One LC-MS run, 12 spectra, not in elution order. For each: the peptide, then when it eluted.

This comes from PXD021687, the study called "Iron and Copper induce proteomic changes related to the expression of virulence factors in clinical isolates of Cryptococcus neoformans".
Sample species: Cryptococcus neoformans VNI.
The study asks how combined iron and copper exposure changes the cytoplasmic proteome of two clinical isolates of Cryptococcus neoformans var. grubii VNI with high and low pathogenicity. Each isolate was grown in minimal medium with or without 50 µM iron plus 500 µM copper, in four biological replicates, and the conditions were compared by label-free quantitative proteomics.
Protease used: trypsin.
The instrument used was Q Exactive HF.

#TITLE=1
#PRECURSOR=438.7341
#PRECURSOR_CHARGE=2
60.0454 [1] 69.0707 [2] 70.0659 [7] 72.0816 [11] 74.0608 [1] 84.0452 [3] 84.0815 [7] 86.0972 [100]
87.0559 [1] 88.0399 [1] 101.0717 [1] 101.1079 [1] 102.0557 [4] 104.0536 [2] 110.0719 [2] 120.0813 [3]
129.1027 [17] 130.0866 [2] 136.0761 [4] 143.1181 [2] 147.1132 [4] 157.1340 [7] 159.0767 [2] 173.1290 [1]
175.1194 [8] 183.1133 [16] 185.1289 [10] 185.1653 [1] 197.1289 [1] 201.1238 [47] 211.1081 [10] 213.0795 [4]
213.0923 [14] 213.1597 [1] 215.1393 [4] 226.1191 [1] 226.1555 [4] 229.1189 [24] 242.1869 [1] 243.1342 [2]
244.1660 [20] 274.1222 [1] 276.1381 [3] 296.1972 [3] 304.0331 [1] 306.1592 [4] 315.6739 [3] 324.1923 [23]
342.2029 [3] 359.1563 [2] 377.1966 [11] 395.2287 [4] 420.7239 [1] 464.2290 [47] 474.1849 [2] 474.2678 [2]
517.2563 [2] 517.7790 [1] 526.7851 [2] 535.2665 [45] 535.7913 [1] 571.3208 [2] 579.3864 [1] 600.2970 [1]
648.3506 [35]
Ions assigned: 175.1194 is y1, 306.1592 is y2, 377.1966 is y3, 464.2290 is y4, 535.2665 is y5, 648.3506 is y6, 229.1189 is b2, 342.2029 is b3, 517.2563 is y5-H2O, 315.6739 is y6-H2O++, 211.1081 is b2-H2O, 324.1923 is b3-H2O, 395.2287 is b4-H2O, 102.0557 is a1, 201.1238 is a2, 157.1340 is int(LA-CO), 159.0767 is int(AS), 185.1289 is int(LA), 185.1653 is int(VL-CO), 213.1597 is int(VL), 60.0454 is Imm-S, 72.0816 is Imm-V, 84.0452 is Imm-E-H2O, 86.0972 is Imm-L/I, 104.0536 is Imm-M
Interpretation: EVLASAMR
Conf.: almost certain, 99%
tR = 39.5 min

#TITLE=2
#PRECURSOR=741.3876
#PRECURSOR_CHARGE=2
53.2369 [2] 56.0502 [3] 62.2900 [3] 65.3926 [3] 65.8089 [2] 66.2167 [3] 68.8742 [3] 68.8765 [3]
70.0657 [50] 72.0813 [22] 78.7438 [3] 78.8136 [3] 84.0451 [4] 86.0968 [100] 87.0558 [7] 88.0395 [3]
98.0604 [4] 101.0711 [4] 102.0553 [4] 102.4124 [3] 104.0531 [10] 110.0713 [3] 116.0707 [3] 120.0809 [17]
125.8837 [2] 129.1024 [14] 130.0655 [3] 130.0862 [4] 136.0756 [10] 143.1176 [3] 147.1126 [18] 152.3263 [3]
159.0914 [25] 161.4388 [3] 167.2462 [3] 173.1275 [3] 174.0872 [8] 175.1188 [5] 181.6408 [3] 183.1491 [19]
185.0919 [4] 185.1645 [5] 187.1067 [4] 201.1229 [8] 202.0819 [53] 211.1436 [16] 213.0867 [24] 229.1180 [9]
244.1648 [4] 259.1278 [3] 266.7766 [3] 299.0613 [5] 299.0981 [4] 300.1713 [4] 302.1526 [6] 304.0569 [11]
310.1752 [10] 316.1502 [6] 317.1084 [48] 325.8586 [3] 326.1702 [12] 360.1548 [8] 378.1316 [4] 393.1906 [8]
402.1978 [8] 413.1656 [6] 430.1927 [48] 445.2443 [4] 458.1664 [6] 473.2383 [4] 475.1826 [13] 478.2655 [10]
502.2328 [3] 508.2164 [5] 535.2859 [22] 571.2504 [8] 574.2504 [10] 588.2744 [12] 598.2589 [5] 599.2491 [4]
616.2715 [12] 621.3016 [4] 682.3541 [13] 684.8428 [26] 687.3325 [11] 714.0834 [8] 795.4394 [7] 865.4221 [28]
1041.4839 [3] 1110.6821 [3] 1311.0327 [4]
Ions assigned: 147.1126 is y1, 310.1752 is y2, 478.2655 is y4, 535.2859 is y5, 682.3541 is y6, 795.4394 is y7, 684.8428 is y12++, 211.1436 is b2, 326.1702 is b3, 473.2383 is b4, 687.3325 is b6, 129.1024 is y1-H2O, 130.0862 is y1-NH3, 183.1491 is a2, 445.2443 is a4, 185.0919 is int(PD-CO), 213.0867 is int(PD), 360.1548 is int(PDF), 378.1316 is int(DFD), 475.1826 is int(PDFD), 574.2504 is int(PDFDV), 70.0657 is Imm-P, 72.0813 is Imm-V, 86.0968 is Imm-L/I, 88.0395 is Imm-D, 120.0809 is Imm-F, 136.0756 is Imm-Y
Interpretation: IPDFDVLFGPAYK
Conf.: almost certain, 99%
tR = 126.3 min

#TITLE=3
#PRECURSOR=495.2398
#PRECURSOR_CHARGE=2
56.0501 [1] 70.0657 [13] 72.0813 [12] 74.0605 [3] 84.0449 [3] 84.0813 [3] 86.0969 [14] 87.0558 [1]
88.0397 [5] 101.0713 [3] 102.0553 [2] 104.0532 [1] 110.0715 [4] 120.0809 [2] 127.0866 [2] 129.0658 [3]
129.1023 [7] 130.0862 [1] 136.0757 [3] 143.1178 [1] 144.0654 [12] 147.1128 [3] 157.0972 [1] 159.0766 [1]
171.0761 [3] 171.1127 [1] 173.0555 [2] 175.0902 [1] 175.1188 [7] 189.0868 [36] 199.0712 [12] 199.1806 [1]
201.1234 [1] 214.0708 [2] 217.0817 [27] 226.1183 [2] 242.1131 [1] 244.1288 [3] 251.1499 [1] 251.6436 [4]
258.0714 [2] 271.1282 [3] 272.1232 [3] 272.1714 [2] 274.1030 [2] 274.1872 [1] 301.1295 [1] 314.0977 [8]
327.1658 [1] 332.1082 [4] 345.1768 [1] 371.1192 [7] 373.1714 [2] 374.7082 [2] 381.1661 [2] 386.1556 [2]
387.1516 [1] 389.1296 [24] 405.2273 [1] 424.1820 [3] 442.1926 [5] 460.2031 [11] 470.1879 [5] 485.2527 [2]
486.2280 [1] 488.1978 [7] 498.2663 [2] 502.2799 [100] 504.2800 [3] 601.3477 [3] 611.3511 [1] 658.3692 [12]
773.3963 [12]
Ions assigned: 175.1188 is y1, 274.1872 is y2, 405.2273 is y3, 502.2799 is y4, 251.6436 is y4++, 601.3477 is y5, 658.3692 is y6, 773.3963 is y7, 217.0817 is b2, 332.1082 is b3, 389.1296 is b4, 488.1978 is b5, 485.2527 is y4-NH3, 199.0712 is b2-H2O, 314.0977 is b3-H2O, 371.1192 is b4-H2O, 470.1879 is b5-H2O, 88.0397 is a1, 189.0868 is a2, 460.2031 is a5, 129.1023 is int(GV-CO), 157.0972 is int(GV), 173.0555 is int(DG), 272.1232 is int(DGV), 274.1030 is int(TDG), 373.1714 is int(TDGV), 70.0657 is Imm-P, 72.0813 is Imm-V, 74.0605 is Imm-T, 104.0532 is Imm-M
Interpretation: DTDGVPMVR
Conf.: almost certain, 99%
tR = 51.7 min

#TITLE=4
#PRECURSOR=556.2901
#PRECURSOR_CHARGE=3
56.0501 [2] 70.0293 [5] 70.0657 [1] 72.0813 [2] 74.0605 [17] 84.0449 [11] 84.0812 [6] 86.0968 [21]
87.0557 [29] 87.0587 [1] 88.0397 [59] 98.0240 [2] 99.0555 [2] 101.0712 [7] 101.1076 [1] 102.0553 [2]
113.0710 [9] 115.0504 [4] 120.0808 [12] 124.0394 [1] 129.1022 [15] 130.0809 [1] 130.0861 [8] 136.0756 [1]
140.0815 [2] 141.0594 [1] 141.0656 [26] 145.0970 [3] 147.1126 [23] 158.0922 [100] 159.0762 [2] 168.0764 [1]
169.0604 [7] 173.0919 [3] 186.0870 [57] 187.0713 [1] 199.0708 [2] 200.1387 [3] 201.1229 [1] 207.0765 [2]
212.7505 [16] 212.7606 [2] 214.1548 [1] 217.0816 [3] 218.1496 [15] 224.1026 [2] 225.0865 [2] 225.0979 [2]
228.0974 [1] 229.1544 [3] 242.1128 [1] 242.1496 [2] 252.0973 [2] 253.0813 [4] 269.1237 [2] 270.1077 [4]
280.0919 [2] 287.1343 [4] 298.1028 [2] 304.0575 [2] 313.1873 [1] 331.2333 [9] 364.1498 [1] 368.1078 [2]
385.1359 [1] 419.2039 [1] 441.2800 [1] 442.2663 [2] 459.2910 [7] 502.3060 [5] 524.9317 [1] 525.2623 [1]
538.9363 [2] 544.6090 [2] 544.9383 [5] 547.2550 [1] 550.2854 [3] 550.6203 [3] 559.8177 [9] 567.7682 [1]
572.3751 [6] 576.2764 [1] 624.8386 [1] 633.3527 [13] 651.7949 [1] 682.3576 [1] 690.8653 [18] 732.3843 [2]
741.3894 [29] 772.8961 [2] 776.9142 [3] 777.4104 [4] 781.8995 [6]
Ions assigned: 147.1126 is y1, 74.0605 is y1++, 218.1496 is y2, 331.2333 is y3, 459.2910 is y4, 572.3751 is y5, 502.3060 is y8++, 559.8177 is y9++, 633.3527 is y10++, 690.8653 is y11++, 741.3894 is y12++, 776.9142 is y13++, 186.0870 is b2, 287.1343 is b3, 129.1022 is y1-H2O, 130.0861 is y1-NH3, 200.1387 is y2-H2O, 201.1229 is y2-NH3, 441.2800 is y4-H2O, 442.2663 is y4-NH3, 624.8386 is y10-NH3++, 682.3576 is y11-NH3++, 732.3843 is y12-H2O++, 168.0764 is b2-H2O, 169.0604 is b2-NH3, 269.1237 is b3-H2O, 270.1077 is b3-NH3, 385.1359 is b4-NH3, 87.0557 is a1, 158.0922 is a2, 550.2854 is precursor-H2O+++, 145.0970 is int(AT-CO), 173.0919 is int(AT), 199.0708 is int(TD-H2O), 214.1548 is int(QI-CO), 217.0816 is int(TD), 242.1496 is int(QI), 313.1873 is int(QLA), 364.1498 is int(TDF), 419.2039 is int(FDR), 84.0449 is Imm-Q-NH3, 84.0812 is Imm-K-NH3, 86.0968 is Imm-L/I, 88.0397 is Imm-D, 101.0712 is Imm-Q, 101.1076 is Imm-K, 120.0808 is Imm-F, 550.6203 is precursor-H2O+++ isotope, 777.4104 is y13++ isotope
Interpretation: NATDFDRFQIQLAK
Conf.: almost certain, 99%
tR = 80.9 min

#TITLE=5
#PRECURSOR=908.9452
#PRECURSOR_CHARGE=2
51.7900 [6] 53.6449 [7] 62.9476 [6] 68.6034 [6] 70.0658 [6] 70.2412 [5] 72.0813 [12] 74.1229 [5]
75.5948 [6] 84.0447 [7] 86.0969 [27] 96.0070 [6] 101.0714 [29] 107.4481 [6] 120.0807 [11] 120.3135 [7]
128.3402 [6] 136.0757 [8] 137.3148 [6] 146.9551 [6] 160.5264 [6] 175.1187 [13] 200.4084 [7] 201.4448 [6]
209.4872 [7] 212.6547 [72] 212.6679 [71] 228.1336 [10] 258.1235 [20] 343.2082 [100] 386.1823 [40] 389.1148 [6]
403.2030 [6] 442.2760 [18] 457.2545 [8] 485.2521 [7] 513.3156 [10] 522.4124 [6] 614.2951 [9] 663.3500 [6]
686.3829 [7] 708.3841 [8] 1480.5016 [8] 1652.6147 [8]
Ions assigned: 175.1187 is y1, 343.2082 is y3, 442.2760 is y4, 513.3156 is y5, 258.1235 is b2, 386.1823 is b3, 485.2521 is b4, 614.2951 is b5, 457.2545 is a4, 70.0658 is Imm-P, 72.0813 is Imm-V, 84.0447 is Imm-E-H2O, 101.0714 is Imm-Q
Interpretation: AWQVEVNTNMMAVPAR
Conf.: almost certain, 99%
tR = 96.3 min

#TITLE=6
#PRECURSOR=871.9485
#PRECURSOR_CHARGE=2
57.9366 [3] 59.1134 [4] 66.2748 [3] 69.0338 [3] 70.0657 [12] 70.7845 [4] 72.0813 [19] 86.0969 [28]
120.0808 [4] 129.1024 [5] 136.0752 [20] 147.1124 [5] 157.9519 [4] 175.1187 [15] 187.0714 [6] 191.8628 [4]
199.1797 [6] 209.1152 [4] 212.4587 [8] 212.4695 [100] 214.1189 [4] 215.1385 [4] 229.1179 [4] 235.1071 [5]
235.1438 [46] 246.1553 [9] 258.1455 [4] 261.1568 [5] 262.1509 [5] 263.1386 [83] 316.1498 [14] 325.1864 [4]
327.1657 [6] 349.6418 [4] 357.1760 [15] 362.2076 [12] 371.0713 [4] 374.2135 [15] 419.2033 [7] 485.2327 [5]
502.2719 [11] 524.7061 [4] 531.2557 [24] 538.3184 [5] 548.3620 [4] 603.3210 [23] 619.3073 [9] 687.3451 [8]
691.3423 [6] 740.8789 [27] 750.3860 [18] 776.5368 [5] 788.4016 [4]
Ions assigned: 175.1187 is y1, 246.1553 is y2, 374.2135 is y3, 502.2719 is y4, 603.3210 is y5, 750.3860 is y6, 691.3423 is y12++, 740.8789 is y13++, 263.1386 is b2, 362.2076 is b3, 619.3073 is b6, 235.1438 is a2, 187.0714 is int(EG), 229.1179 is int(VE), 261.1568 is int(LF), 357.1760 is int(VEGA), 72.0813 is Imm-V, 86.0969 is Imm-L/I, 120.0808 is Imm-F, 136.0752 is Imm-Y
Interpretation: YVVEGANLFFTQQAR
Conf.: almost certain, 99%
tR = 99.0 min

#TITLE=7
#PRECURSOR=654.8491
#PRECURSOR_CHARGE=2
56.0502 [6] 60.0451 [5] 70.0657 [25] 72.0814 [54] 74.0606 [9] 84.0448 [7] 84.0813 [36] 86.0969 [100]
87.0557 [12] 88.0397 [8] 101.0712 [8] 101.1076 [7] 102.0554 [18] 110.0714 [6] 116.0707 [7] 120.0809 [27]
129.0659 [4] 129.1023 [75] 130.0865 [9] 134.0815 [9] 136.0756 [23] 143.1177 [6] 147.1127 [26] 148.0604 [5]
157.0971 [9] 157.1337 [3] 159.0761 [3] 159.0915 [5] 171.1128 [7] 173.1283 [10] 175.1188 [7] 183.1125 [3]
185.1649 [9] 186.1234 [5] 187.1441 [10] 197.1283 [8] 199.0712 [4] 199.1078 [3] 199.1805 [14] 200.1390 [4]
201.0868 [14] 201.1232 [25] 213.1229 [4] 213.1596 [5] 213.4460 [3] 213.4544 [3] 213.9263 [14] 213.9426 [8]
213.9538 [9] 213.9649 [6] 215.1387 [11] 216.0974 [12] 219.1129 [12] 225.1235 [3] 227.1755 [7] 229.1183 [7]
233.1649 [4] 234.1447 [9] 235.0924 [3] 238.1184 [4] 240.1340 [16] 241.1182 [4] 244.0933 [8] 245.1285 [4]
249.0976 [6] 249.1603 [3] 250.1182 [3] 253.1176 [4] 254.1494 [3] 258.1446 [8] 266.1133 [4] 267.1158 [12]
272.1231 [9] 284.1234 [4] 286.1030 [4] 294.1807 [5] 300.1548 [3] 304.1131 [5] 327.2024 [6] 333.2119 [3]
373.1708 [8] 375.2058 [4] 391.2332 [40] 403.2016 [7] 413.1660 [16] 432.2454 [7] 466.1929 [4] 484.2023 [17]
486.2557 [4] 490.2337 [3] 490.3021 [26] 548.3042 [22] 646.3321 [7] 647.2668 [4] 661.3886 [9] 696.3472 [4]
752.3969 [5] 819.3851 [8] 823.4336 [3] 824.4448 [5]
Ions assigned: 147.1127 is y1, 294.1807 is y2, 391.2332 is y3, 490.3021 is y4, 752.3969 is y6, 823.4336 is y7, 258.1446 is b2, 373.1708 is b3, 486.2557 is b4, 819.3851 is b7, 129.1023 is y1-H2O, 130.0865 is y1-NH3, 240.1340 is b2-H2O, 241.1182 is b2-NH3, 101.1076 is a1, 646.3321 is precursor-NH3++, 300.1548 is int(DLA), 70.0657 is Imm-P, 72.0814 is Imm-V, 84.0448 is Imm-E-H2O, 84.0813 is Imm-K-NH3, 86.0969 is Imm-L/I, 88.0397 is Imm-D, 102.0554 is Imm-E, 120.0809 is Imm-F
Interpretation: KEDLAFDVPFK
Conf.: highly likely, 90%
tR = 81.2 min

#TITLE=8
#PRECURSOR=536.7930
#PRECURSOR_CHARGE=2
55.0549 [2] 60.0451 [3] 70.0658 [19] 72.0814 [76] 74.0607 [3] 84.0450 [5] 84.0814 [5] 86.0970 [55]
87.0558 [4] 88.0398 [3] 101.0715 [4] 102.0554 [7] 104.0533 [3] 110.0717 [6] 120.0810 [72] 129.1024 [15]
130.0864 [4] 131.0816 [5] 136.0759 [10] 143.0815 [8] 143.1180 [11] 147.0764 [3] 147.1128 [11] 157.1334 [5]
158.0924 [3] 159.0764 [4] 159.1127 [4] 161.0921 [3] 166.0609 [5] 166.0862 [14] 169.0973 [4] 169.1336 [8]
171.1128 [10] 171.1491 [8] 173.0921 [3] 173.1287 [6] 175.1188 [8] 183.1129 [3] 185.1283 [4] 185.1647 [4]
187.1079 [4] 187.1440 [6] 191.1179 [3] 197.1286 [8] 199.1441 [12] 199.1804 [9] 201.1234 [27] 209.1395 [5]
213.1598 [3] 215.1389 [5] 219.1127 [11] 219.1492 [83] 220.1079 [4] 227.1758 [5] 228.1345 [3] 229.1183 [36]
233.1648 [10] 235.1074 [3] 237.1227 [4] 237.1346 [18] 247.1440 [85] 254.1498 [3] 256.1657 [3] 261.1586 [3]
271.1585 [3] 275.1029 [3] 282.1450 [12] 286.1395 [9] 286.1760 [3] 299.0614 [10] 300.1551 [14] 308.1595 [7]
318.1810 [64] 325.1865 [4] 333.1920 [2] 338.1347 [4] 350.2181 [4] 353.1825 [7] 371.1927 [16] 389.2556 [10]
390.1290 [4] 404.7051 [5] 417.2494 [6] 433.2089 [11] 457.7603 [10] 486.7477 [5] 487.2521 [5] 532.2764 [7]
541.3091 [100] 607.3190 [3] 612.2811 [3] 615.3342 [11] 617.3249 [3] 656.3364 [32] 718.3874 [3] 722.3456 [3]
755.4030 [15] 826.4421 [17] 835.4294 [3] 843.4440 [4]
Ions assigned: 175.1188 is y1, 541.3091 is y5, 271.1585 is y5++, 656.3364 is y6, 755.4030 is y7, 826.4421 is y8, 247.1440 is b2, 318.1810 is b3, 417.2494 is b4, 532.2764 is b5, 158.0924 is y1-NH3, 219.1492 is a2, 389.2556 is a4, 143.1180 is int(AV-CO), 169.0973 is int(PA), 171.1128 is int(AV), 191.1179 is int(FA-CO), 219.1127 is int(FA), 286.1395 is int(AVD), 433.2089 is int(FAVD), 70.0658 is Imm-P, 72.0814 is Imm-V, 74.0607 is Imm-T, 88.0398 is Imm-D, 120.0810 is Imm-F
Interpretation: VFAVDPTPAR
Conf.: almost certain, 99%
Probable second peptide in the scan: VHIDTPFSR, 2+, precursor 536.28. Ions: 237.1346 is b2, 350.2181 is b3, 607.3190 is y5, 722.3456 is y6, 835.4294 is y7
tR = 55.1 min

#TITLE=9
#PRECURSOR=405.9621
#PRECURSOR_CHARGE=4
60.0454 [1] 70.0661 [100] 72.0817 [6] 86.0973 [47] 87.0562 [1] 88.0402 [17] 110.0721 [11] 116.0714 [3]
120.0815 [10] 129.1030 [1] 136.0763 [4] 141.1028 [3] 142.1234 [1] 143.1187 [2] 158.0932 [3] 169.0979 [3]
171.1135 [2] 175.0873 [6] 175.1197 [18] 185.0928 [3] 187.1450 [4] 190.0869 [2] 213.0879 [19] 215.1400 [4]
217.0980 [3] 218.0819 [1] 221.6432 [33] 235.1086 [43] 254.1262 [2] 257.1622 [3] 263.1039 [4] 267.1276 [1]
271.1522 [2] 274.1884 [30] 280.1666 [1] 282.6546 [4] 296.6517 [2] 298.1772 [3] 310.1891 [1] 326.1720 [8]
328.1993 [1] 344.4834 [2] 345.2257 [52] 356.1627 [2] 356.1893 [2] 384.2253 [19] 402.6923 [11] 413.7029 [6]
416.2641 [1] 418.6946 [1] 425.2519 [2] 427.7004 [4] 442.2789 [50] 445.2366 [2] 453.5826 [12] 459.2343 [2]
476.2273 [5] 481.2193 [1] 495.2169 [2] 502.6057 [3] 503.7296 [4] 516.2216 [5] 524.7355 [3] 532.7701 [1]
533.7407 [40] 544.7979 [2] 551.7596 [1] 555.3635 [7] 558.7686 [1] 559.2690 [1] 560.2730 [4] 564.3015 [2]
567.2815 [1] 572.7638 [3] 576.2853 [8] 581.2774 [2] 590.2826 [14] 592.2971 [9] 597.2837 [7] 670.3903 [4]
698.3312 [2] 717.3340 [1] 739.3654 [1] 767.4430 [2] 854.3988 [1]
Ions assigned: 175.1197 is y1, 274.1884 is y2, 345.2257 is y3, 442.2789 is y4, 221.6432 is y4++, 555.3635 is y5, 670.3903 is y6, 767.4430 is y7, 384.2253 is y7++, 544.7979 is y10++, 453.5826 is y12+++, 502.6057 is y13+++, 263.1039 is b2, 267.1276 is b4++, 717.3340 is b6, 854.3988 is b7, 427.7004 is b7++, 476.2273 is b8++, 533.7407 is b9++, 356.1627 is b9+++, 590.2826 is b10++, 158.0932 is y1-NH3, 257.1622 is y2-NH3, 328.1993 is y3-NH3, 425.2519 is y4-NH3, 516.2216 is b4-NH3, 418.6946 is b7-H2O++, 524.7355 is b9-H2O++, 581.2774 is b10-H2O++, 88.0402 is a1, 235.1086 is a2, 141.1028 is int(PA-CO), 143.1187 is int(AV-CO), 169.0979 is int(PA), 171.1135 is int(AV), 185.0928 is int(PS), 213.0879 is int(PD), 271.1522 is int(NR), 326.1720 is int(PDL), 60.0454 is Imm-S, 70.0661 is Imm-P, 72.0817 is Imm-V, 86.0973 is Imm-L/I, 87.0562 is Imm-N, 110.0721 is Imm-H, 120.0815 is Imm-F
Interpretation: DFNRPSHPDLPAVR
Conf.: almost certain, 99%
tR = 50.6 min

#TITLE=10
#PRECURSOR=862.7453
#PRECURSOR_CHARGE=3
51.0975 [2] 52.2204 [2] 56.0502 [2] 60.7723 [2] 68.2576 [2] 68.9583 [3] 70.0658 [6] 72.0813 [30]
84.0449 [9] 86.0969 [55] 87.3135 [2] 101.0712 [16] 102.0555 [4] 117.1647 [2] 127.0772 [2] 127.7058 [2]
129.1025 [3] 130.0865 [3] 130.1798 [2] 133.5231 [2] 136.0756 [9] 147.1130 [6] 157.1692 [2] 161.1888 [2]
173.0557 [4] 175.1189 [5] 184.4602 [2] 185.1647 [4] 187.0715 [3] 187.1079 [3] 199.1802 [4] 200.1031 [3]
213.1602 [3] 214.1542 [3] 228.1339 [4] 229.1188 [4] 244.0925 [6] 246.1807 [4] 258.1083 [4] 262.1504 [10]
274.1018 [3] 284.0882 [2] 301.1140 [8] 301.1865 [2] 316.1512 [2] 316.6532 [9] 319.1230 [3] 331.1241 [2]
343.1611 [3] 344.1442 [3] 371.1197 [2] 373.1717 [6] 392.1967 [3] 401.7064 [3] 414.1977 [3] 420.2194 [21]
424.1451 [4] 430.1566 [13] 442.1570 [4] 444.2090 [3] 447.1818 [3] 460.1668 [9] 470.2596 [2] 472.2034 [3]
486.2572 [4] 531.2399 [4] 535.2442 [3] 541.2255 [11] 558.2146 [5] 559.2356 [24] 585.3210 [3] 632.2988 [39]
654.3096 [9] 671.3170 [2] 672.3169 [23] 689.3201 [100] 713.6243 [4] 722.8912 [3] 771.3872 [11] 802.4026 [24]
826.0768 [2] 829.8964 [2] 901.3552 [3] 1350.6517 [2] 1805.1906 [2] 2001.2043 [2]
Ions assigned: 175.1189 is y1, 262.1504 is y2, 420.2194 is y4, 535.2442 is y5, 632.2988 is y6, 316.6532 is y6++, 689.3201 is y7, 802.4026 is y8, 401.7064 is y8++, 187.0715 is b2, 244.0925 is b3, 331.1241 is b4, 460.1668 is b5, 559.2356 is b6, 672.3169 is b7, 771.3872 is b8, 442.1570 is b5-H2O, 541.2255 is b6-H2O, 654.3096 is b7-H2O, 531.2399 is a6, 173.0557 is int(DG), 185.1647 is int(VL-CO), 213.1602 is int(VL), 228.1339 is int(VQ), 229.1188 is int(EV), 258.1083 is int(QE), 274.1018 is int(GSE), 301.1140 is int(GDQ), 316.1512 is int(SEV), 343.1611 is int(DVQ), 344.1442 is int(VED), 373.1717 is int(GSEV), 414.1977 is int(VQEG), 430.1566 is int(QEGD), 470.2596 is int(DQLL), 472.2034 is int(EDVQ), 70.0658 is Imm-P, 72.0813 is Imm-V, 84.0449 is Imm-E-H2O, 86.0969 is Imm-L/I, 101.0712 is Imm-Q, 102.0555 is Imm-E
Interpretation: ADGSEVLVEDVQEGDQLLGPDGTSR
Conf.: almost certain, 99%
tR = 110.7 min

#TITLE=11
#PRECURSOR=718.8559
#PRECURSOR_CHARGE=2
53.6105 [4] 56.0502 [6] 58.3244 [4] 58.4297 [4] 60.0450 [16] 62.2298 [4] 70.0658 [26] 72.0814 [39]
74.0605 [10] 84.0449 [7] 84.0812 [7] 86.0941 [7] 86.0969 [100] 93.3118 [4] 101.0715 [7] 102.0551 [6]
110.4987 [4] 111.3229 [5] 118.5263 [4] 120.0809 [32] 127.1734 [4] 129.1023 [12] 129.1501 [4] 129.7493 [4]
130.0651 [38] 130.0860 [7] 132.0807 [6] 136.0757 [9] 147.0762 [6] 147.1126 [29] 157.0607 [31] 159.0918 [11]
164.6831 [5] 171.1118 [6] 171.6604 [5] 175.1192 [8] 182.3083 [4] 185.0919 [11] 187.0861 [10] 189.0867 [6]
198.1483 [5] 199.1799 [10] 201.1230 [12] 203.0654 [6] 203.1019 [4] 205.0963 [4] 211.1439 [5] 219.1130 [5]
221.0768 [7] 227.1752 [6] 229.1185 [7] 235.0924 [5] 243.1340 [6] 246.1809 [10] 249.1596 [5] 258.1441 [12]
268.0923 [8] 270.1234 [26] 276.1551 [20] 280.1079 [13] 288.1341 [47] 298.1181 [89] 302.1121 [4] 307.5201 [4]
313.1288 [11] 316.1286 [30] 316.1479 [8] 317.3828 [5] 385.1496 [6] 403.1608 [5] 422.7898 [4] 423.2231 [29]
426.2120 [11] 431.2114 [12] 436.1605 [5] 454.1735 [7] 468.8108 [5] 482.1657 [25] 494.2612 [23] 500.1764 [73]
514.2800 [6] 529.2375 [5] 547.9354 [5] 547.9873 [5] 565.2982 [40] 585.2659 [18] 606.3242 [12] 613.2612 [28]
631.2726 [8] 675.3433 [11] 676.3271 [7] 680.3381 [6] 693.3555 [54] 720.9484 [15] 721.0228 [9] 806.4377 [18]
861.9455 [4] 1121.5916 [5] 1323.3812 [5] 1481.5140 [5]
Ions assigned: 147.1126 is y1, 276.1551 is y2, 423.2231 is y3, 494.2612 is y4, 565.2982 is y5, 693.3555 is y6, 806.4377 is y7, 1121.5916 is y10, 316.1286 is b2, 403.1608 is b3, 631.2726 is b5, 129.1023 is y1-H2O, 130.0860 is y1-NH3, 258.1441 is y2-H2O, 675.3433 is y6-H2O, 676.3271 is y6-NH3, 298.1181 is b2-H2O, 385.1496 is b3-H2O, 500.1764 is b4-H2O, 613.2612 is b5-H2O, 102.0551 is a1, 288.1341 is a2, 199.1799 is int(LI-CO), 201.1230 is int(DL-CO), 203.0654 is int(SD), 219.1130 is int(AF), 227.1752 is int(LI), 229.1185 is int(DL), 316.1479 is int(SDL), 60.0450 is Imm-S, 84.0449 is Imm-E-H2O, 84.0812 is Imm-K-NH3, 86.0969 is Imm-L/I, 101.0715 is Imm-Q, 120.0809 is Imm-F, 159.0918 is Imm-W
Interpretation: EWSDLIQAAFEK
Conf.: almost certain, 99%
tR = 124.0 min

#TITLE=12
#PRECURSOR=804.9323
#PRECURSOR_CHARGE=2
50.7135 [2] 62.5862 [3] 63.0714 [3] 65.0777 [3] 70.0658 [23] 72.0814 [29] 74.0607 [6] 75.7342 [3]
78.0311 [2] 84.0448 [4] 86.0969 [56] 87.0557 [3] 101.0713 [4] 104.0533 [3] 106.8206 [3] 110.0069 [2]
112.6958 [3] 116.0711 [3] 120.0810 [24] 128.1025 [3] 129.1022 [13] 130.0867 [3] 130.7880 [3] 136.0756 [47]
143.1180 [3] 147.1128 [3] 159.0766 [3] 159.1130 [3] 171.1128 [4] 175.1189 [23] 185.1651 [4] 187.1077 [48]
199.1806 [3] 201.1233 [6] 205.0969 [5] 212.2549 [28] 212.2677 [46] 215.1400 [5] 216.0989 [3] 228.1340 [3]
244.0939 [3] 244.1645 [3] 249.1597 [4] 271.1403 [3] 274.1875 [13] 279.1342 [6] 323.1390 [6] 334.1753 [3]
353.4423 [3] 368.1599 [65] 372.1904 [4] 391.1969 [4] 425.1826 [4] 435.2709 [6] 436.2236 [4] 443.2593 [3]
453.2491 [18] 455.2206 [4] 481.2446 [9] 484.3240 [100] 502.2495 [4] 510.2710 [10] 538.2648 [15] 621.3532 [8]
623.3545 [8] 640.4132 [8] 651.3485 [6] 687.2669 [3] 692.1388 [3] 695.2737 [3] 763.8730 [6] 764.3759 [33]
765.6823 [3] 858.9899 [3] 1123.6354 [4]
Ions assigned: 175.1189 is y1, 274.1875 is y2, 484.3240 is y4, 640.4132 is y6, 621.3532 is y12++, 205.0969 is b2, 368.1599 is b3, 481.2446 is b4, 538.2648 is b5, 651.3485 is b6, 453.2491 is a4, 510.2710 is a5, 623.3545 is a6, 143.1180 is int(IG-CO), 171.1128 is int(IG), 228.1340 is int(GLG), 334.1753 is int(GYI), 391.1969 is int(GYIG), 70.0658 is Imm-P, 72.0814 is Imm-V, 86.0969 is Imm-L/I, 87.0557 is Imm-N, 104.0533 is Imm-M, 120.0810 is Imm-F, 136.0756 is Imm-Y
Interpretation: FGYIGLGNM[Oxidation]GVPIVR
Conf.: almost certain, 99%
tR = 103.0 min